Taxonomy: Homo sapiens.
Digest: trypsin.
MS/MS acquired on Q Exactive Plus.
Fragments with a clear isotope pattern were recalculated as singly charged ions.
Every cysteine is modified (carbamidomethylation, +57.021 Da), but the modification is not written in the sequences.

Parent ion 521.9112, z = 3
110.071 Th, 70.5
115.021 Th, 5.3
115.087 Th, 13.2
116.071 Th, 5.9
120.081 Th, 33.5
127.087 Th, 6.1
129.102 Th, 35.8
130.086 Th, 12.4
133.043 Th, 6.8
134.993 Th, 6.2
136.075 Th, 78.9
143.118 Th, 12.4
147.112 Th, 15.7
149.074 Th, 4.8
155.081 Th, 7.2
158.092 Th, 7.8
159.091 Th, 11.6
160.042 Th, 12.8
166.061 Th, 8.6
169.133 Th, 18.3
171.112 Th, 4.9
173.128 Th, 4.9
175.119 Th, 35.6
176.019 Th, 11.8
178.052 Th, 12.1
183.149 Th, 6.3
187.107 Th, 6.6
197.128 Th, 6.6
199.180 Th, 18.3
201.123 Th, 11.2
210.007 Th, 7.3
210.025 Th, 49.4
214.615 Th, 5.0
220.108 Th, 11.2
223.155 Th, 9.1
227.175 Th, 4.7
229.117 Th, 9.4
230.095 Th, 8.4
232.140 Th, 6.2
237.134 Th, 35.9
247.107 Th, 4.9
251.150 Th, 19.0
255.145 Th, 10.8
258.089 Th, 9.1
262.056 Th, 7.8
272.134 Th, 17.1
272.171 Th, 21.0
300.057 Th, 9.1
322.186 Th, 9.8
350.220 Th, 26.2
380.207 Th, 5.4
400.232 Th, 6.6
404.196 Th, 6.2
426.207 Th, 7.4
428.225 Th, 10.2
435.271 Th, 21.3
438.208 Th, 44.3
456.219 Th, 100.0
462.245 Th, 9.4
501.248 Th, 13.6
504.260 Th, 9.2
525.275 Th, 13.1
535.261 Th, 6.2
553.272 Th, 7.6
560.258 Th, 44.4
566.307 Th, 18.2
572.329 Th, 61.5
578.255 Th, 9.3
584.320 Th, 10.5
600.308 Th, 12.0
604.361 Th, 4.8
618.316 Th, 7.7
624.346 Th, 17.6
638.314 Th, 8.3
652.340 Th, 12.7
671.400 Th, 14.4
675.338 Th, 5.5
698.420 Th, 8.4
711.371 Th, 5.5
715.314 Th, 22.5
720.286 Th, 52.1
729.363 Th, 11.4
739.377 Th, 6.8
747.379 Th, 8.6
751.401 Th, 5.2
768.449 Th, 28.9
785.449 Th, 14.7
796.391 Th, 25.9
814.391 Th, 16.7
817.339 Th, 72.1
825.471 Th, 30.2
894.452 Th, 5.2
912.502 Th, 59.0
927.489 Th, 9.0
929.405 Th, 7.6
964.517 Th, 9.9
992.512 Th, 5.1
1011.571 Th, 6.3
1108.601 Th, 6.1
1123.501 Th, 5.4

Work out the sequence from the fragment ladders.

With a charge of 3+, the precursor at m/z 521.9112 amounts to 1562.712 Da as a neutral molecule.

The y series goes from the C-terminus, and its starting value is water plus a proton (19.018):
y1 175.119: +156.101 = R
y2 272.171: +97.052 = P
y3 400.232: +128.061 = Q
y4 560.258: +160.026 = C(+57.02)
y5 720.286: +160.028 = C(+57.02)
y6 817.339: +97.053 = P
Subtracting the last y ion from MH+: 746.38 = an open gap

b series, reading in from the N-terminus, initial value a proton (1.007):
b2 237.134: +236.127 = perhaps H + V (order unknown)
b3 350.220: +113.086 = L/I
b5 584.320: +234.100 = perhaps A + Y, or F + S, or H + P (order unknown)
b6 747.379: +163.059 = Y

So far the sequence reads [236.127 Da]L[234.100 Da]YPCCQPR, with masses in place of the unread parts. L stands for leucine or isoleucine, which have the same mass.

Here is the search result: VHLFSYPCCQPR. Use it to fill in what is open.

236.127: VH, 236.127 by calculation
234.100: FS, 234.100 by calculation
Its calculated mass is 1562.712 Da, and the precursor gives 1562.712.

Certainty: high, 99%
Marked peaks:
mz,ion
136.08,immonium Y
817.34,y6
110.07,immonium H
720.29,y5
560.26,y4
237.13,b2
175.12,y1
120.08,immonium F
350.22,b3
272.17,y2
566.31,b5-H2O
729.36,b6-H2O
255.15,y2-NH3
584.32,b5
747.38,b6
158.09,y1-NH3
133.04,immonium C(cam)
400.23,y3